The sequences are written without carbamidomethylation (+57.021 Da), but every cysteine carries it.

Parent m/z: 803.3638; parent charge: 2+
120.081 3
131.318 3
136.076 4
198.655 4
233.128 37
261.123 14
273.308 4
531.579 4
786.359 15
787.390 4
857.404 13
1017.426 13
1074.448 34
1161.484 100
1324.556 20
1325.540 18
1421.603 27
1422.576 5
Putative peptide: LAPYSGCAMGEFFR
Probability correct: 0.99
Modifications: only the fixed ones; Molecular formula: C72H104N18O20S2; Theoretical neutral mass: 1604.7116 Da; Mass error: +0.9 ppm; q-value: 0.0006; Measured neutral mass: 1604.713 Da; Order taken from the database: L1-A2, M9-R14
Annotation: y10+ (1161.48); PY-CO internal (233.13); y9+ (1074.45); y12+ (1421.60); y11+ (1324.56); y6+ (786.36); PY internal (261.12); y8+ (1017.43); y7+ (857.40); Imm-Y (136.08); Imm-F (120.08)

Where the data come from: Species in the dataset: Spodoptera frugiperda and Trichoplusia ni. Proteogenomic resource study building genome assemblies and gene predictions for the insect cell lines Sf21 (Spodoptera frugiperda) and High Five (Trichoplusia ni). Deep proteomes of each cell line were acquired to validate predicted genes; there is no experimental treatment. Conditions of this sample: strain: High Five; material: cells; extract: tryptic peptides, high pH reversed-phase prefractionated; method: MaxQuant Andromeda peak list, HCD FTMS. The digesting enzyme was trypsin. Fragment peaks have been charge-reduced to 1+ wherever their charge could be determined.